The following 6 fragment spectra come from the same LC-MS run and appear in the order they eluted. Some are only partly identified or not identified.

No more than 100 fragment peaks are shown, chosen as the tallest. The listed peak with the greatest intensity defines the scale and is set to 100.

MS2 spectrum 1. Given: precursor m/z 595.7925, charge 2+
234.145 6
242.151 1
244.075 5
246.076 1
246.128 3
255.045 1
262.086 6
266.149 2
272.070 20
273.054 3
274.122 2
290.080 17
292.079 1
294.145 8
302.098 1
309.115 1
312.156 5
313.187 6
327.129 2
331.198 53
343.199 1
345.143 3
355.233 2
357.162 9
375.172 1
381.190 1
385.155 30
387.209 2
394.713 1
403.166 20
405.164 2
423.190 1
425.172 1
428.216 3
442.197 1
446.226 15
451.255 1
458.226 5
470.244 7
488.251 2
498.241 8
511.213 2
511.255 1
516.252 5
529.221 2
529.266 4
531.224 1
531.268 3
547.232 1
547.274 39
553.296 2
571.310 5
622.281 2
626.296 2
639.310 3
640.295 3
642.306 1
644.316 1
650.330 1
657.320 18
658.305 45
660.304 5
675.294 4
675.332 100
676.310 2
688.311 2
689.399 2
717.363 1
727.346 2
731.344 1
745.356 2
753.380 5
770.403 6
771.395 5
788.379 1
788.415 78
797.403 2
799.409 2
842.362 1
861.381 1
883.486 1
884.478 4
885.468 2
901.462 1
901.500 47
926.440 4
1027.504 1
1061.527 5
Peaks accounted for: y2 +SK = 234.15, y3 +P = 331.20, y6 +E(me)SN = 675.33, y7 +I = 788.42, y7++ = 394.71, y8 +L = 901.50, y8++ = 451.26, y9 +C(cam) = 1061.53, y9++ = 531.27, b2 +EC(cam) = 290.08, b3 +L = 403.17, b4 +I = 516.25, y3-H2O = 313.19, y4-NH3 = 428.22, y6-H2O = 657.32, y6-NH3 = 658.31, y7-H2O = 770.40, y7-NH3 = 771.40, y8-H2O = 883.49, y8-NH3 = 884.48, b2-H2O = 272.07, b3-H2O = 385.16, b4-H2O = 498.24, b7-H2O = 842.36, a2 = 262.09, a3 = 375.17, a4 = 488.25, int. C(cam)L-CO = 246.13, int. C(cam)L = 274.12, int. E(me)SN-H2O = 327.13, int. E(me)SN = 345.14, int. C(cam)LI = 387.21, int. E(me)SNP = 442.20, int. IE(me)SN = 458.23
Proposed sequence: EC(cam)LIE(me)SNPSK
Estimated probability: 80%
Alternative assignments: anything else (20%)

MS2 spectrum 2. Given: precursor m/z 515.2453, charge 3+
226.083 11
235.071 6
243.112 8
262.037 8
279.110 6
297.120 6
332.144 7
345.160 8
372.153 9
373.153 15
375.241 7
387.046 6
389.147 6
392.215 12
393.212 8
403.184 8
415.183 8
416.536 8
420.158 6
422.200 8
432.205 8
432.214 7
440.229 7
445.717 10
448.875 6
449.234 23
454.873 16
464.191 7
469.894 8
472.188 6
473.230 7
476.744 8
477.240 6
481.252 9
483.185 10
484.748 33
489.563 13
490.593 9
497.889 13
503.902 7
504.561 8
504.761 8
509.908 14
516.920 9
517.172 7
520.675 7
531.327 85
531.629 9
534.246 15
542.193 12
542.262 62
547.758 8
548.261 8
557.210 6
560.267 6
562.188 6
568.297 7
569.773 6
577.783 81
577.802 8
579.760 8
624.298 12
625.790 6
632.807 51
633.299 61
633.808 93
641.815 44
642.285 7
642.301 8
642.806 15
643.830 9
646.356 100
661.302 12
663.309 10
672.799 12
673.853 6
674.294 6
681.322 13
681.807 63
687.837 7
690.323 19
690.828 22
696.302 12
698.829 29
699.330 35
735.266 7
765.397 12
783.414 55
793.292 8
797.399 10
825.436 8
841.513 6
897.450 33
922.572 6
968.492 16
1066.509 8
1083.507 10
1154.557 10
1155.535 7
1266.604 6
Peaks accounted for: y3 +ISR = 375.24, y5 +GV = 531.33, y6 +D = 646.36, y7 +H = 783.41, y7++ = 392.22, y8 +N = 897.45, y8++ = 449.23, y9 +A = 968.49, y9++ = 484.75, y10 +D = 1083.51, y10++ = 542.26, y11 +A = 1154.56, y11++ = 577.78, y12++ +Q = 641.82, y13++ +N = 698.83, y7-H2O = 765.40, y8-H2O++ = 440.23, y10-NH3 = 1066.51, y12-H2O++ = 632.81, y12-NH3++ = 633.30, y13-NH3++ = 690.32, b3-NH3 = 373.15, int. NQ = 243.11, int. ADAN = 372.15, y13-NH3++ isotope = 690.83, y13++ isotope = 699.33
Proposed sequence: FNQADANHDGVISR
Estimated probability: 99%
Alternative assignments: n/a
Precursor error: -2.2 ppm
Stretches of unproven order: G10-V11, I12-R14

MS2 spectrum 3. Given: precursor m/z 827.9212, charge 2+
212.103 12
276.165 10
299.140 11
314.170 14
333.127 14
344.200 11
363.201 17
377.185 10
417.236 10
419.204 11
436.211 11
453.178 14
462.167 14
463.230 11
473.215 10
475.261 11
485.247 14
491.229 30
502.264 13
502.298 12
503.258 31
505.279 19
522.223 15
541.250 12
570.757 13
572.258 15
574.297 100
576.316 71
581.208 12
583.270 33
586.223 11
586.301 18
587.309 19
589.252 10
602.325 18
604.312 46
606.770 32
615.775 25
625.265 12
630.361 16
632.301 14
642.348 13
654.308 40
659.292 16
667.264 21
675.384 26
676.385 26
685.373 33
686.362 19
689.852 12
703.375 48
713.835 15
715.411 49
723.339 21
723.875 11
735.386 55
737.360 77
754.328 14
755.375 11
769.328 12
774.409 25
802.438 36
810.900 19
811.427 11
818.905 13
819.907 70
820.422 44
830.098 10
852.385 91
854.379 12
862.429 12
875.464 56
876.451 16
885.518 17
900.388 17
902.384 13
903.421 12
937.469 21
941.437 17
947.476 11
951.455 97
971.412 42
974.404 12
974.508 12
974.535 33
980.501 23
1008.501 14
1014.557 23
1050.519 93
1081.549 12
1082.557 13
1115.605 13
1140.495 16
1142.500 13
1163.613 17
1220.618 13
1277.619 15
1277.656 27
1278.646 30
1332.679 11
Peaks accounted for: y2 +TR = 276.17, y3 +S = 363.20, y5 +PN = 574.30, y6 +Y = 737.36, y7 +D = 852.39, y8 +V = 951.46, y9 +V = 1050.52, y10 +L = 1163.61, y11 +G = 1220.62, y12 +G = 1277.66, y13++ +T = 689.85, b4 = 377.19, b6 +GG = 491.23, b7 +L = 604.31, b8 +V = 703.38, b9 +V = 802.44, b6-H2O = 473.22, b7-H2O = 586.30, b8-H2O = 685.37, a6 = 463.23, a7 = 576.32, a8 = 675.38, parent-NH3++ = 818.91, int. VVD = 314.17, b7-H2O isotope = 587.31, a8 isotope = 676.39
Proposed sequence: AGFTGGLVVDYPNSTR with an M+1 precursor
Estimated probability: 99%
Alternative assignments: n/a
Stretches of unproven order: A1-F3, P12-N13, T15-R16

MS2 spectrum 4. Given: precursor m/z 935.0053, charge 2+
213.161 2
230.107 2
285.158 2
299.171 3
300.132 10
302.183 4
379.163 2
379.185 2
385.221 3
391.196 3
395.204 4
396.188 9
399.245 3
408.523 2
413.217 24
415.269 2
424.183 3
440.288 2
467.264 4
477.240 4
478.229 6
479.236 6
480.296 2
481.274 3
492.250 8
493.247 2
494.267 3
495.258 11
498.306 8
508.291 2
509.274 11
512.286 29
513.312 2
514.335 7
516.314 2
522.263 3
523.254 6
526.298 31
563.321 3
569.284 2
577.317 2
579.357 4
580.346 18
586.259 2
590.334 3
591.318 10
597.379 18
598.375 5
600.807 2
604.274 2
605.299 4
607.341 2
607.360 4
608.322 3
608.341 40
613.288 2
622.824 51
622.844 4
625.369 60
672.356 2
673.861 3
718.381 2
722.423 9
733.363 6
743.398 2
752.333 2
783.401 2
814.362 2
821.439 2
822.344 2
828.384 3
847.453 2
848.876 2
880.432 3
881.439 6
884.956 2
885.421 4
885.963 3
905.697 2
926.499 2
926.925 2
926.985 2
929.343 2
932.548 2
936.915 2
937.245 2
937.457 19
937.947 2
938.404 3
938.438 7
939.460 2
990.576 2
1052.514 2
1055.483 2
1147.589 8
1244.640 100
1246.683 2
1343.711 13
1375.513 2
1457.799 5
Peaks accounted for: y4 = 477.24, y5 +Q = 605.30, y6 +Q = 733.36, y7 +F = 880.43, y8 +G = 937.46, y10 +PL = 1147.59, y11 +P = 1244.64, y11++ = 622.82, y12 +V = 1343.71, y12++ = 672.36, y15++ +GQI = 821.44, b3 +(cam)-LGG = 285.16, b4 +Q = 413.22, b5 +I = 526.30, b6 +V = 625.37, b7 +P = 722.42, b9 +PL = 932.55, b4-H2O = 395.20, b4-NH3 = 396.19, b5-H2O = 508.29, b5-NH3 = 509.27, b6-H2O = 607.36, b6-NH3 = 608.34, b12-H2O = 1246.68, a4 = 385.22, a5 = 498.31, parent-NH3++ = 926.50, int. IV = 213.16, int. GQI = 299.17, int. PPLGF = 512.29
Proposed sequence: (cam)-LGGQIVPPLGFQQNSTR
Estimated probability: 35%
Alternative assignments: anything else (65%)

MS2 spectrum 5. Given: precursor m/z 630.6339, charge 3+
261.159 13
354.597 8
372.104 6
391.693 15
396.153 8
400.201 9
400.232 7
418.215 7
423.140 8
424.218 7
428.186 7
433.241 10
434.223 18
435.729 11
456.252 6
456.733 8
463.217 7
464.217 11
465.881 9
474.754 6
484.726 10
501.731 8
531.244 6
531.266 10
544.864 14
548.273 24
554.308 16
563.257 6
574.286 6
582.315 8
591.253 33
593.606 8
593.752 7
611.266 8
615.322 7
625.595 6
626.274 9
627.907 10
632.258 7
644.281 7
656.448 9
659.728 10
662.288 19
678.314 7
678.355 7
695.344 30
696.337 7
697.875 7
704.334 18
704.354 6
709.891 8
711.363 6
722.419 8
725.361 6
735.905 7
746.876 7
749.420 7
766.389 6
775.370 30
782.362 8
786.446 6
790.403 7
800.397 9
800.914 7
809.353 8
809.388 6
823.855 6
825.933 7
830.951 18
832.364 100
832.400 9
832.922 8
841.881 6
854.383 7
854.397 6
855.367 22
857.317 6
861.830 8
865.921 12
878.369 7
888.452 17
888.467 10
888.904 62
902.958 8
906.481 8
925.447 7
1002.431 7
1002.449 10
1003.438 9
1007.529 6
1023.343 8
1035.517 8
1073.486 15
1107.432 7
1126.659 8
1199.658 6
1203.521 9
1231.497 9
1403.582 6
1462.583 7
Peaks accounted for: y3 +GGK = 261.16, y5 +TA = 433.24, y6 +D = 548.27, y7 +F = 695.34, y8 +C(cam) = 855.37, y8++ = 428.19, y9 +F = 1002.43, y9++ = 501.73, y10 +A = 1073.49, y16++ = 832.36, y17++ +L = 888.90, b9 = 888.45, b10 +F = 1035.52, y6-NH3 = 531.24, y7-NH3 = 678.31, y16-NH3++ = 823.86, b8-NH3 = 800.40, b8-H2O++ = 400.20, b9-H2O++ = 435.73, a10 = 1007.53
Proposed sequence: ILGN(-nh3)GHLEAFC(cam)FDTAGGK
Estimated probability: 65%
Alternative assignments: anything else (35%)

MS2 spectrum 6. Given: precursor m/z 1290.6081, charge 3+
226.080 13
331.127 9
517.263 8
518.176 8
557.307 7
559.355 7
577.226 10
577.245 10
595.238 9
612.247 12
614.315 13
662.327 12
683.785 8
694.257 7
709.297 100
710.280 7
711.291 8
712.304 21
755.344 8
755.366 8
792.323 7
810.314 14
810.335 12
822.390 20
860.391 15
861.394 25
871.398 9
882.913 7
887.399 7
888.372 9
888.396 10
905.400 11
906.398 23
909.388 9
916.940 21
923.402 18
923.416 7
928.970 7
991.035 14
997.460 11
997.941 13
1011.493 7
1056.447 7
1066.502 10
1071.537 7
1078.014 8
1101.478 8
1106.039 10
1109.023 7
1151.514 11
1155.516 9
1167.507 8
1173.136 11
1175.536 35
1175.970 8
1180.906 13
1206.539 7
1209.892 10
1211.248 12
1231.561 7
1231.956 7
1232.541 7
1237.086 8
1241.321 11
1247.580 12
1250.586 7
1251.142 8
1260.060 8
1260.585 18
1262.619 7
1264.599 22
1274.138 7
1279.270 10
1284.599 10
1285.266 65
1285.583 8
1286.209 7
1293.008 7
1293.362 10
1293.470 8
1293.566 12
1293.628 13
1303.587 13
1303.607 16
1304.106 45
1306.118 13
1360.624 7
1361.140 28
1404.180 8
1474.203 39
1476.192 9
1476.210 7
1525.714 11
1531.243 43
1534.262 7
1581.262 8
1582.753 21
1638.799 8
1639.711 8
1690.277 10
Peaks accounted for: y5 = 612.25, y6 +P = 709.30, y7 +I = 822.39, b3 +ENS = 331.13, b5 +YT = 595.24, b7 +NT = 810.34, b8 +I = 923.42, b10 +DL = 1151.51, b11 +L = 1264.60, y19-NH3++ = 1109.02, y22-H2O++ = 1250.59, b2-H2O = 226.08, b5-H2O = 577.23, b7-H2O = 792.32, b8-H2O = 905.40, b8-NH3 = 906.40, b11-NH3 = 1247.58, parent-NH3+++ = 1284.60
Proposed sequence: ENSYTNTIDLLSGLNEVC(cam)LPN(deam)HGVYELIPSSC(cam)MK with an M+1 precursor
Estimated probability: 50%
Alternative assignments: ENSYTNTIDLLSGLN(deam)EVC(cam)LPNHGVYELIPSSC(cam)MK with an M+1 precursor (25%); ENSYTNTIDLLSGLNEVC(cam)LPNHGVYELIPSSC(cam)MK with an M+2 precursor (15%)

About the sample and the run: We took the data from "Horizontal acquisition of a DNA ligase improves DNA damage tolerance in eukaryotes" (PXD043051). Species: Adineta vaga. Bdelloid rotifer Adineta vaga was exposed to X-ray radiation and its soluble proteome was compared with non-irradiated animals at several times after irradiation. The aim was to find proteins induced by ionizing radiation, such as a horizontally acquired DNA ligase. Conditions of this sample: material: whole animal soluble protein extract. Proteins were cut into peptides with trypsin. The data come from timsTOF Pro.